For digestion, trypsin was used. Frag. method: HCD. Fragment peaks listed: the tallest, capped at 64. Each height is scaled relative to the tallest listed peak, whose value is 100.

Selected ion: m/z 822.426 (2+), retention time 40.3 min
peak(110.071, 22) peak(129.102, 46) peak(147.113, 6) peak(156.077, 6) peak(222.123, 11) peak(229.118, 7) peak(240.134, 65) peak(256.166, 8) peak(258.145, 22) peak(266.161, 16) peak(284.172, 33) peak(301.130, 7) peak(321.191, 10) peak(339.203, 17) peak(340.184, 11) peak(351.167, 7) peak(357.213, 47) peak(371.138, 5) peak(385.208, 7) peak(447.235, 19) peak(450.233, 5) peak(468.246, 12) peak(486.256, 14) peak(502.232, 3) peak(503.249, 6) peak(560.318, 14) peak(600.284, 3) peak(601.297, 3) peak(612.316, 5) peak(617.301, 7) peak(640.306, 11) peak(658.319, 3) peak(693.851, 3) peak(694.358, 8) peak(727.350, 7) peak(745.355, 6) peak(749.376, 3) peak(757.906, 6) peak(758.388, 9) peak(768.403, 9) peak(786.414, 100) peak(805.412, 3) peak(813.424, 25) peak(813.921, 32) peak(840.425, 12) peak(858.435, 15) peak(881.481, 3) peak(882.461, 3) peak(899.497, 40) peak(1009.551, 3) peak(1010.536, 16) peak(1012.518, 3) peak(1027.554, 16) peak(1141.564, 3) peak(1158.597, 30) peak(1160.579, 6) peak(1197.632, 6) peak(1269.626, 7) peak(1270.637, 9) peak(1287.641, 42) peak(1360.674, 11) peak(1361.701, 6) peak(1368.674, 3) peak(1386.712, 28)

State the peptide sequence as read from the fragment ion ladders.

The 2+ precursor at m/z 822.426 corresponds to a neutral mass of 1642.837 Da.

y ladder (C-terminus first), start = water + proton (19.018):
y1 147.113: +128.095 = K
y2 284.172: +137.059 = H
y3 447.235: +163.063 = Y
y4 560.318: +113.083 = L/I
y6 786.414: +226.096 = possibly E + P (order not shown)
y7 899.497: +113.083 = L/I
y8 1027.554: +128.057 = Q
y9 1158.597: +131.043 = M
y10 1287.641: +129.044 = E
y11 1386.712: +99.071 = V
From the end of the y ladder to the whole peptide (MH+): 257.13 = possibly A + W, or E + K, or R + T (order not shown)

b ions in order from the N-terminus, measured from a proton (1.007):
b2 258.145: +257.138 = possibly E + K, or R + T (order not shown)
b3 357.213: +99.068 = V
b4 486.256: +129.043 = E
b5 617.301: +131.045 = M
b6 745.355: +128.054 = Q
b7 858.435: +113.080 = L/I
b? 1360.674: +502.239 = a gap (residues unknown)
The gap from the last b ion to the whole peptide (MH+, less water) is 265.16, which corresponds to possibly H + K (order not shown)

Sequence with mass gaps: <gap 257.138>VEMQL<gap 226.096>LYHK. Each L may be isoleucine.

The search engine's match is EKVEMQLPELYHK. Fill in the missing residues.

EK accounts for the 257.138 gap (calc. 257.138).
PE accounts for the 226.096 gap (calc. 226.095).
Peptide mass: 1642.839 Da (calculated).

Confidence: 99%
Fragment ions: {"y1": 147.113, "y2": 284.172, "y3": 447.235, "y4": 560.318, "y6": 786.414, "y7": 899.497, "y8": 1027.554, "y9": 1158.597, "y10": 1287.641, "y11": 1386.712, "y11++": 693.851, "y12++": 757.906, "b2": 258.145, "b3": 357.213, "b4": 486.256, "b5": 617.301, "b6": 745.355, "b7": 858.435, "b11": 1360.674, "b12++": 749.376, "y1-H2O": 129.102, "y2-H2O": 266.161, "y6-H2O": 768.403, "y7-H2O": 881.481, "y8-H2O": 1009.551, "y8-NH3": 1010.536, "y9-NH3": 1141.564, "y10-H2O": 1269.626, "b2-H2O": 240.134, "b3-H2O": 339.203, "b3-NH3": 340.184, "b4-H2O": 468.246, "b6-H2O": 727.350, "b7-H2O": 840.425, "precursor-H2O++": 813.424, "precursor-NH3++": 813.921, "int VE": 229.118, "int YH": 301.130, "int EMQL": 502.232, "int PELY": 503.249, "int PELYH": 640.306, "immonium H": 110.071, "y10-H2O isotope": 1270.637}